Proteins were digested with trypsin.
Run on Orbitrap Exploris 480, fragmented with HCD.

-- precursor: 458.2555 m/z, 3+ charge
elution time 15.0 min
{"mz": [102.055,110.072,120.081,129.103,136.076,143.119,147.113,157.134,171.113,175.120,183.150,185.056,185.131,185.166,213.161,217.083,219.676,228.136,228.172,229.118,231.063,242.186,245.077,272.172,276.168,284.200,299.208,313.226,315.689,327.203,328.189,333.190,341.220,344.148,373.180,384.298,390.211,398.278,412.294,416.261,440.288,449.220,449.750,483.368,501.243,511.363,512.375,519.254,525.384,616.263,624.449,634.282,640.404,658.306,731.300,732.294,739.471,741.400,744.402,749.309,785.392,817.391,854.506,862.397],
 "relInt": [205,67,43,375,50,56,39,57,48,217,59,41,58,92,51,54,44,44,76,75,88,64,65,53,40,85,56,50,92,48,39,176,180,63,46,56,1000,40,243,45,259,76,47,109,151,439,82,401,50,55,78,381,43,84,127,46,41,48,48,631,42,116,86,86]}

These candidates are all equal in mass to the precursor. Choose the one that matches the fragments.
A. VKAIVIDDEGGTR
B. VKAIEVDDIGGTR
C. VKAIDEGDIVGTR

Option A: VKAIVIDDEGGTR.

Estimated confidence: near certain, 98%
Explained peaks:
175.120,y1
276.168,y2
333.190,y3
390.211,y4
519.254,y5
634.282,y6
749.309,y7
862.397,y8
228.172,b2
299.208,b3
412.294,b4
511.363,b5
624.449,b6
739.471,b7
854.506,b8
501.243,y5-H2O
731.300,y7-H2O
384.298,a4
483.368,a5
157.134,int. AI-CO
185.131,int. AI
185.166,int. IV-CO
213.161,int. IV
217.083,int. DE-CO
229.118,int. ID
231.063,int. DD
245.077,int. DE
284.200,int. AIV
313.226,int. KAI
328.189,int. VID
344.148,int. IDD
102.055,E immonium